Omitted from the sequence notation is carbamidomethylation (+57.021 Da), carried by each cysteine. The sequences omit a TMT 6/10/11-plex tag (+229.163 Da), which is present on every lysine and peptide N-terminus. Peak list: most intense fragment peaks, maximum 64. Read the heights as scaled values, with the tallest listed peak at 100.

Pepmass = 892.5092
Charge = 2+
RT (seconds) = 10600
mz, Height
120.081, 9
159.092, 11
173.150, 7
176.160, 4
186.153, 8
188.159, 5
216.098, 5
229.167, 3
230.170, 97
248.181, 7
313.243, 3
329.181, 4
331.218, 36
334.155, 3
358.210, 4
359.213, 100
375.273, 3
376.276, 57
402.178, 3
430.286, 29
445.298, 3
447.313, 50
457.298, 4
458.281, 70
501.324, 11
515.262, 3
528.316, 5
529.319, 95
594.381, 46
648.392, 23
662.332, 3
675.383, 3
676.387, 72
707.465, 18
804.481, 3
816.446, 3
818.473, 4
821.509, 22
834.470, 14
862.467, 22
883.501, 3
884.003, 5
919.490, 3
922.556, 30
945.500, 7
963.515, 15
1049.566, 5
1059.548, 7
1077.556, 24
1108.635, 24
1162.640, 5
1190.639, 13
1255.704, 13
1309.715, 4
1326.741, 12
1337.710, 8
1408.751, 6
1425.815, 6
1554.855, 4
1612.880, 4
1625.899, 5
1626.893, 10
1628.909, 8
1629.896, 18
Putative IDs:
* EVAFWTNLFAK - 99%
Modified residues: only the fixed ones | Molecular formula: C81[13C]8H132N16[15N]2O20 | Calculated monoisotopic mass: 1783.0074 Da | Error: -2.0 ppm | Matched intensity: 89% | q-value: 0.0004 | Protein match: Liver carboxylesterase 1 (CES1, P23141) | Taxon: Homo sapiens | Measured neutral mass: 1783.004 Da
Fragment ions: 120.08 = immonium F, 159.09 = immonium W, 216.10 = int TN, 230.17 = tag ion, 329.18 = int TNL, 331.22 = a_1, 334.16 = int FW, 359.21 = b_1, 376.28 = y_1, 402.18 = int WTN, 430.29 = a_2, 447.31 = y_2, 458.28 = b_2, 501.32 = a_3, 515.26 = int WTNL, 529.32 = b_3, 594.38 = y_3, 648.39 = a_4, 676.39 = b_4, 707.47 = y_4, 804.48 = y_5-NH3, 821.51 = y_5, 834.47 = a_5, 862.47 = b_5, 883.50 = precursor-H2O++, 884.00 = precursor-NH3++, 922.56 = y_6, 945.50 = b_6-H2O, 963.52 = b_6, 1049.57 = a_7, 1059.55 = b_7-H2O, 1077.56 = b_7, 1108.64 = y_7, 1162.64 = a_8, 1190.64 = b_8, 1255.70 = y_8, 1309.72 = y_9-NH3, 1326.74 = y_9, 1337.71 = b_9, 1408.75 = b_10, 1425.82 = y_10

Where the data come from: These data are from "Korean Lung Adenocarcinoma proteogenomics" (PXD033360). Material from Homo sapiens was analysed. Experimental condition: material: lung tissue; clinical group: never-smoker lung adenocarcinoma without EGFR or ALK alteration; extract: tryptic peptides, high-pH reversed-phase fraction, global proteome; fraction: 2. Digest: trypsin. Spectra were recorded on Q Exactive using HCD fragmentation.